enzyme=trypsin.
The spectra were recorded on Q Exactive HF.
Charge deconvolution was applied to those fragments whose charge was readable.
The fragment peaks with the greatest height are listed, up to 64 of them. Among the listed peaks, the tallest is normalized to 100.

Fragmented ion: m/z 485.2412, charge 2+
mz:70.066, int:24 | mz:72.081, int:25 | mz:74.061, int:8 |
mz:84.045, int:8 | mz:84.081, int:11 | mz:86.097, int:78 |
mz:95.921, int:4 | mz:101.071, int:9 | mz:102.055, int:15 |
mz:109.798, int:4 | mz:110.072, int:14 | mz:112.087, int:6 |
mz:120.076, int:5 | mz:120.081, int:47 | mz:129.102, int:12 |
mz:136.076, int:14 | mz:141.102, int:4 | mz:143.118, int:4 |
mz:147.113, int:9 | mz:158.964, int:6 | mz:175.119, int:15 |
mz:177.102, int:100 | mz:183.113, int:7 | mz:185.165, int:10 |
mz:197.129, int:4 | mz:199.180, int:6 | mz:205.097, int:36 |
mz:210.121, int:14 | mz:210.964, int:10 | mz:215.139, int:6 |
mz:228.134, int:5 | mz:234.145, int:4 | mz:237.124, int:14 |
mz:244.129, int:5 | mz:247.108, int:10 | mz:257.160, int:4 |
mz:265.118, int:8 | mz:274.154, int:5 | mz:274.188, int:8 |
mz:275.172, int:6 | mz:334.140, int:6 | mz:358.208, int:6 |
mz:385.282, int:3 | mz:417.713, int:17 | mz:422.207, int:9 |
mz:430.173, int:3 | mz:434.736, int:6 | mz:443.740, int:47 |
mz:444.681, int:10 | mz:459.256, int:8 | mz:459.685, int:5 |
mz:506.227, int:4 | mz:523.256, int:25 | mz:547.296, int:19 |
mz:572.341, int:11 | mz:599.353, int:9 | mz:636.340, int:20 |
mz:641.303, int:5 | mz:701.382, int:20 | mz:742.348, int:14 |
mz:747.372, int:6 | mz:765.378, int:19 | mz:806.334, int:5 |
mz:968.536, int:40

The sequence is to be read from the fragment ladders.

The precursor has m/z 485.2412 and charge 2+, which gives a neutral mass of 968.468 Da.

y ladder from the C-terminus, baseline water + proton = 19.018:
y1 147.113: +128.095 = K
y2 275.172: +128.059 = Q
y3 422.207: +147.035 = M(+15.99)
y4 523.256: +101.049 = T
y5 636.340: +113.084 = L/I
y6 765.378: +129.038 = E
Difference between MH+ and the last y ion: 204.10 = a gap (could be F + G, in either order)

b series, read from the N-terminus, starting from a proton (1.007):
b2 205.097: +204.090 = a gap (could be F + G, in either order)
b3 334.140: +129.043 = E

Result: <204.090>ELTM(ox)QK, incomplete where a mass is shown. I and L are not distinguished.

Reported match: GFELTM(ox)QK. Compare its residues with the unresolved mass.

- GF: calculated 204.090, observed 204.090
Peptide mass: 968.464 Da (calculated).

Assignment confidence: 99%
Fragment assignments:
177.102  a2
86.097  L/I immonium
120.081  F immonium
205.097  b2
523.256  y4
636.340  y5
701.382  y6-CH4SO
765.378  y6
102.055  E immonium
129.102  y1-H2O
572.341  y5-CH4SO
84.081  K-NH3 immonium
101.071  Q immonium
147.113  y1
422.207  y3
459.256  y4-CH4SO
84.045  E-H2O immonium
74.061  T immonium
275.172  y2
215.139  LT internal
334.140  b3
747.372  y6-H2O
358.208  y3-CH4SO
806.334  b7-NH3
257.160  y2-H2O
506.227  y4-NH3
197.129  LT-H2O internal